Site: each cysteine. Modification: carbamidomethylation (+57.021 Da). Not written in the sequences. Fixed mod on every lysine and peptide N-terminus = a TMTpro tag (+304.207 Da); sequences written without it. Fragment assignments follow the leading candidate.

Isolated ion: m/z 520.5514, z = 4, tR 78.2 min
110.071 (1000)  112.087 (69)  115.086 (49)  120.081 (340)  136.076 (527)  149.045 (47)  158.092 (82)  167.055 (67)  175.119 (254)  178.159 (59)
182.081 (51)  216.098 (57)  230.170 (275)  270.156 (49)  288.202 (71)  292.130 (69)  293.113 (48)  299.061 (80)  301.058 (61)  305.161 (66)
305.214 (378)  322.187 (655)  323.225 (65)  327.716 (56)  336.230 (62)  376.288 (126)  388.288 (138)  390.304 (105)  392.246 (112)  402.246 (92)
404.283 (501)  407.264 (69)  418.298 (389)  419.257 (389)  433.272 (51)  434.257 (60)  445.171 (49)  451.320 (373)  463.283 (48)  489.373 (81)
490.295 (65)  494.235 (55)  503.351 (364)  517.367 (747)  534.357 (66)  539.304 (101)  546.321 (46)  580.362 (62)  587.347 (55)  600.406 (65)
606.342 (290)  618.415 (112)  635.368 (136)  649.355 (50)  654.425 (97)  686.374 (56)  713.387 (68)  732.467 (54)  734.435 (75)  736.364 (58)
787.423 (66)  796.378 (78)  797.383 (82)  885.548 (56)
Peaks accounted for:
mz,ion
175.119,y1
322.187,y2
494.235,y4
736.364,y6
649.355,y8(2+)
713.387,y9(2+)
418.298,b1
517.367,b2
654.425,b3
327.716,b3(2+)
158.092,y1-17
305.161,y2-17
390.304,a1
489.373,a2
110.071,imm H
112.087,imm R-17
120.081,imm F
305.214,intact tag
Candidate sequences:
  LVHQEKLEGDFR - very high
Modified residues: only the fixed ones | Molecular formula: C81[13C]14H153N21[15N]4O26 | Error: -0.2 ppm | Protein match: Lysosomal cobalamin transporter ABCD4 (ABCD4, O14678) | Location: 212-223 | Taxon: Homo sapiens | Precursor neutral mass: 2078.176 Da

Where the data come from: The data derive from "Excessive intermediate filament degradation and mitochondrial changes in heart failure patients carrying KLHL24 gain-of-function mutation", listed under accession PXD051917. Organism: Homo sapiens. The peptides come from proteins digested with trypsin. Measured on Orbitrap Exploris 480 (HCD).